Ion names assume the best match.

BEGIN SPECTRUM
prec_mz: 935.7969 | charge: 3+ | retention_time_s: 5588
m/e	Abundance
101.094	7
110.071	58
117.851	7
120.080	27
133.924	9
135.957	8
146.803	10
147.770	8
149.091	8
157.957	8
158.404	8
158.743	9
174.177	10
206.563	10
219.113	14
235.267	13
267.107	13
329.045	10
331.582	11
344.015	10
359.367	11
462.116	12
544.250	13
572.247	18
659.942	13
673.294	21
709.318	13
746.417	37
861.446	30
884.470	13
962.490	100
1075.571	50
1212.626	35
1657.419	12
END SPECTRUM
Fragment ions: imm. H = 110.071 | imm. F = 120.080 | b2 = 219.113 | internal-EH = 267.107 | a5 = 544.250 | b5 = 572.247 | b6 = 673.294 | y7 = 746.417 | y8 = 861.446 | y9 = 962.490 | y10 = 1075.571 | y11 = 1212.626
Suggested sequence: FASEHTIFASNTSSLHITDIANATTR 0.90
Formula: C121H189N35O42; Error: -1.4 ppm; Intensity explained: 65%; Bonds covered: 8 of 25; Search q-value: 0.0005; From protein: 3-hydroxyacyl-CoA dehydrogenase (HADH, A0ABI7YAW0); Residues: 143-168; Order taken from the database: F1-A2, S3-H5, I7-L15, I20-R26

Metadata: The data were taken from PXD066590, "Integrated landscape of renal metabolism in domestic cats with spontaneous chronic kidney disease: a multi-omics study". Sampled organism(s): Felis catus. Sample details: material: kidney medulla. The protein sample was treated with trypsin for digestion. The peptides were measured on Orbitrap Fusion Lumos.